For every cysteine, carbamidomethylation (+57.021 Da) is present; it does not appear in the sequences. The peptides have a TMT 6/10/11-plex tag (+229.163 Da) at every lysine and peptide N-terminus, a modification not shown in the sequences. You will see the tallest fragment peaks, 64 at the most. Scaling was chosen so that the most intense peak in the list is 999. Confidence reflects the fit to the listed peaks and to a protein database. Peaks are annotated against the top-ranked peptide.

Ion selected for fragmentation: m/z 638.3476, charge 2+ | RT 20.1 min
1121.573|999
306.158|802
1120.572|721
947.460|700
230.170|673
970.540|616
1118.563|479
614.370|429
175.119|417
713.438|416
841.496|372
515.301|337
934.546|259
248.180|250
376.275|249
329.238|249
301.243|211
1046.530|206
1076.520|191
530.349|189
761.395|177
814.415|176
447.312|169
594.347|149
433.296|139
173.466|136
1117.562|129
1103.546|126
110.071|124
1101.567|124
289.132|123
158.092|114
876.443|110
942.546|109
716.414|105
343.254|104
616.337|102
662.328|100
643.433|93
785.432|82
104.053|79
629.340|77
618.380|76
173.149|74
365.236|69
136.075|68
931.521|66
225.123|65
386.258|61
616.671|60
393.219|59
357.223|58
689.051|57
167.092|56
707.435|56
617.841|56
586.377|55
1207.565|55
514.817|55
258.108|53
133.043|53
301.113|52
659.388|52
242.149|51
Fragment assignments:
104.053,imm. M
158.092,y1-NH3
175.119,y1
230.170,cleaved tag
258.108,int(QE)
289.132,y2-NH3
301.243,a1
306.158,y2
329.238,b1
386.258,b2
515.301,b3
586.377,a4
614.370,b4
629.340,precursor-H2O 2+
662.328,y5
713.438,b5
761.395,y6
841.496,b6
942.546,a7
947.460,y8
970.540,b7
Interpretation: VGQ[+0.9840]VVQEMR
Est. probability: 99%
Modified residues: deamidation on Q3
Calculated monoisotopic mass: 1274.6856 Da
Error: -3.8 ppm
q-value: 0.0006
Taxon: Chaetomium thermophilum
Order not fixed by the main ion series: none

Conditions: Taxon: Thermochaetoides thermophila. Recorded for this sample: strain: CGMCC 3.17990; material: mycelium; medium: CCM medium; time: 3 days growth; temperature: 30, 50 and 55 °C mixed in one TMT set; fraction: 11. The proteins had been digested by trypsin. Acquisition details: instrument Q Exactive Plus, fragmentation HCD.